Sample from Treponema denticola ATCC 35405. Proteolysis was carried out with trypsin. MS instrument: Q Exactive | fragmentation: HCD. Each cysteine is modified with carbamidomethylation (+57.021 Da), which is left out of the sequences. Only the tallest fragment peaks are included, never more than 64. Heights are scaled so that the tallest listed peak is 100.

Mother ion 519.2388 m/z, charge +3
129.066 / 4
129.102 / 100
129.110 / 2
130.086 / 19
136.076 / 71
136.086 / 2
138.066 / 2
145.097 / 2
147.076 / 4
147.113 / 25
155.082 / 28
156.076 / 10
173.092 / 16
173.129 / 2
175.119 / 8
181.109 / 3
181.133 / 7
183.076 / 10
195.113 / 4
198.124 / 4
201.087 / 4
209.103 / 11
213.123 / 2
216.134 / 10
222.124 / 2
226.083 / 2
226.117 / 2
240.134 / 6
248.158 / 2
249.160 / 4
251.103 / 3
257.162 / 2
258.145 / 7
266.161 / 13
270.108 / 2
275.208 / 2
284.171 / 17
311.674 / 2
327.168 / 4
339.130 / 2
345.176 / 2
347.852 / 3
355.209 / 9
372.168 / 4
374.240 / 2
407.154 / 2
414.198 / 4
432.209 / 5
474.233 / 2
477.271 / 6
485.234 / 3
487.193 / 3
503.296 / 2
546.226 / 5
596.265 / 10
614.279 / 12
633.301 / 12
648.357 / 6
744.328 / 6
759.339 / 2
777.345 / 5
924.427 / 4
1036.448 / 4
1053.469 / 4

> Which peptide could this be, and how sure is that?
{"EASSKEYQDYAHK": "very strong"}

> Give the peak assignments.
129.102 [y1-H2O], 130.086 [y1-NH3], 136.076 [Imm-Y], 147.113 [y1], 173.092 [a2], 181.109 [AH-CO internal], 183.076 [b2-H2O], 198.124 [SK-H2O internal], 201.087 [b2], 209.103 [AH internal], 216.134 [SK internal], 240.134 [KE-H2O internal], 258.145 [KE internal], 266.161 [y2-H2O], 270.108 [b3-H2O], 284.171 [y2], 327.168 [SKE-H2O internal], 345.176 [SKE internal], 355.209 [y3], 372.168 [YAH internal], 407.154 [YQD internal], 432.209 [SSKE internal], 485.234 [b5-H2O], 487.193 [DYAH internal], 614.279 [b6-H2O], 633.301 [y5], 744.328 [y6-NH3], 777.345 [b7-H2O], 924.427 [y7], 1053.469 [y8]

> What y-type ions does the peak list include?
y1, y2, y3, y5, y7 and y8.

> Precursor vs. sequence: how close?
Calculated m/z: 519.2390; error: -0.3 ppm.